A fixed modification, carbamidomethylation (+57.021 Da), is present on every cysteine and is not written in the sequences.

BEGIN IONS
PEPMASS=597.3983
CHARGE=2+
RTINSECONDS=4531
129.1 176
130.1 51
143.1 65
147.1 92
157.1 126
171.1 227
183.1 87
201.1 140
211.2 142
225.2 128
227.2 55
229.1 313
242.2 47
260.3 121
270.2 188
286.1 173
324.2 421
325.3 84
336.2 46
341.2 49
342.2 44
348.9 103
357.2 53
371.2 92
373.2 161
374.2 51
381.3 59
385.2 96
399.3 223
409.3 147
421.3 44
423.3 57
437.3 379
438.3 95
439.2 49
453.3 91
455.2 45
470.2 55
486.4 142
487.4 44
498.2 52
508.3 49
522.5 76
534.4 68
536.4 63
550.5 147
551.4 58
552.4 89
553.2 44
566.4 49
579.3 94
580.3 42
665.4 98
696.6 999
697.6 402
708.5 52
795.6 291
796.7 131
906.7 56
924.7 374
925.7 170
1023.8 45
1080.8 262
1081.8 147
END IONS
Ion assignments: 147.1 [y1 +K] | 260.3 [y2 +L] | 373.2 [y3 +L] | 486.4 [y4 +L] | 696.6 [y6 +PL] | 348.9 [y6++] | 795.6 [y7 +V] | 924.7 [y8 +E] | 1023.8 [y9 +V] | 1080.8 [y10 +G] | 171.1 [b2 +LG] | 270.2 [b3 +V] | 399.3 [b4 +E] | 498.2 [b5 +V] | 708.5 [b7 +PL] | 129.1 [y1-H2O] | 381.3 [b4-H2O] | 143.1 [a2] | 371.2 [a4] | 470.2 [a5] | 374.2 [y3 M+1] | 487.4 [y4 M+1] | 697.6 [y6 M+1] | 796.7 [y7 M+1] | 925.7 [y8 M+1] | 1081.8 [y10 M+1]
Peptide candidates:
1. LGVEVPLLLLK | confident
Formula: C58H104N12O14 | Calculated monoisotopic mass: 1192.7795 Da | Error: +2.1 ppm | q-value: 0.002 | Protein's organism: Trypanosoma brucei | Precursor neutral mass: 1192.782 Da | Termini: one end was not made by the enzyme

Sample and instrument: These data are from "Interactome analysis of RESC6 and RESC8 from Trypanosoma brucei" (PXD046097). organism=Trypanosoma brucei. Biotin labelling (100 µM, 20 min), mitochondrial isolation, streptavidin bead pulldown, SDS-aided on-bead precipitation and trypsin digestion; nano-LC on a 65 cm CSH C18 column, Orbitrap Fusion Lumos, DDA with HCD and ion trap MS2. Sample conditions: strain: procyclic form 29-13; material: mitochondrial extract; extract: streptavidin pulldown of biotinylated proteins; genotype: RESC6-TurboID, RESC14 RNAi. The digestion used trypsin. Instrument used: Orbitrap Fusion Lumos. Fragmentation used: HCD. Low-resolution MS/MS; allow 0.5 m/z on fragment masses.